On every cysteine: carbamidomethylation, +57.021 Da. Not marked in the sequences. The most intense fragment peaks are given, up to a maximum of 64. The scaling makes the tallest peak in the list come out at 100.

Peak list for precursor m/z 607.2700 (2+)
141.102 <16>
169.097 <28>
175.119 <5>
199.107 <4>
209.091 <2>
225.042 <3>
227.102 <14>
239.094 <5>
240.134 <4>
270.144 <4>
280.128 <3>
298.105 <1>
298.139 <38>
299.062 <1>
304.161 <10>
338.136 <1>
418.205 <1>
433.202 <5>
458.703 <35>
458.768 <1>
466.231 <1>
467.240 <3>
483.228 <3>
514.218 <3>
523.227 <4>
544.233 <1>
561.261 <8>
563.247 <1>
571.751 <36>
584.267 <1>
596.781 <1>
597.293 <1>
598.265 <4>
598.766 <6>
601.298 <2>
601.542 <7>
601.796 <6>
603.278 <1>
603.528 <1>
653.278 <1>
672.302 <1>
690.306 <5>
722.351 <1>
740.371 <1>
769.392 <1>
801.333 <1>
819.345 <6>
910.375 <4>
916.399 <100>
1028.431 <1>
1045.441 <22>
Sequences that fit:
1) APEPEEQEER (confidence 99%)
Precursor error: -0.3 ppm | Bonds covered: 9 of 9 | Source protein: Ubiquitin-conjugating enzyme E2 E3 (UBE2E3, Q969T4) | Neutral mass: 1212.525 Da
Ion assignments: 916.399 y7+; 298.139 b3+; 571.751 y9++; 458.703 y7++; 169.097 b2+; 1045.441 y8+; 141.102 a2+; 227.102 int(PE); 304.161 y2+; 561.261 y4+; 598.766 precursor-H2O++ 13C; 819.345 y6+; 690.306 y5+; 175.119 y1+; 433.202 y3+; 598.265 precursor-H2O++; 523.227 y8++; 910.375 b8+; 199.107 int(PE-CO); 270.144 a3+; 514.218 y8-H2O++; 280.128 b3-H2O+; 209.091 int(PE-H2O); 653.278 b6+; 544.233 y4-NH3+; 801.333 y6-H2O+

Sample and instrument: The origin of the sample is Homo sapiens. Fragmentation: HCD.